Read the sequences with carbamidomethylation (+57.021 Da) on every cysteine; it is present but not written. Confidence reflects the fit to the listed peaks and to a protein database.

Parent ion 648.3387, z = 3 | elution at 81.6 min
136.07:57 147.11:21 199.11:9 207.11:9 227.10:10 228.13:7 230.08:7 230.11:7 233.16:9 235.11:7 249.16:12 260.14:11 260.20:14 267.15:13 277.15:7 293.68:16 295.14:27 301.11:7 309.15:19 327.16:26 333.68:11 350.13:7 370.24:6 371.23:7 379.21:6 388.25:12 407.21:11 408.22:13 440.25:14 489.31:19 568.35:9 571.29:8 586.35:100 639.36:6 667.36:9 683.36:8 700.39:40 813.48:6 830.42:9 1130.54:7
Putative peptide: MKFFLYADNLNPTQLK (0.99)
Chemical formula: C91H139N21O24S
Monoisotopic mass: 1942.0023 Da
Precursor mass error: -4.1 ppm
Organism: Nitrospira moscoviensis
Observed mass: 1941.994 Da
Order taken from the database: M1-K2, F4-L5, A7-N9
Interpreted peaks:
y1 147.11
y2 260.20
y3 388.25
y4 489.31
y5 586.35
y5^2+ 293.68
y6 700.39
y7 813.48
b2 260.14
b3 407.21
b5 667.36
b6 830.42
b9 1130.54
y3-H2O 370.24
y3-NH3 371.23
y5-H2O 568.35
y6-NH3 683.36
int. PT 199.11
int. YA-CO 207.11
int. NL 228.13
int. DN 230.08
int. TQ 230.11
int. YA 235.11
int. LY-CO 249.16
int. FF-CO 267.15
int. LY 277.15
int. FF 295.14
int. ADN 301.11
int. PTQ-H2O 309.15
int. PTQ 327.16
int. YAD 350.13
int. FFL 408.22
int. PTQL 440.25
int. FFLY 571.29
Y immonium 136.07

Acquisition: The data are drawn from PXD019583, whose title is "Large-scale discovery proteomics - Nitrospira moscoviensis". The sample is from Nitrospira moscoviensis. Conditions of this sample: run type: fraction series; strain: M-1; genome: NZ_CP011801.1; material: cells; medium: NOB mineral salts medium with nitrite; setting: membrane bioreactor, steady state; extract: soluble protein fraction, high pH reversed-phase fractionated; fraction: high pH fraction 7. The proteins had been digested by trypsin. The experiment used Q Exactive as its mass spectrometer.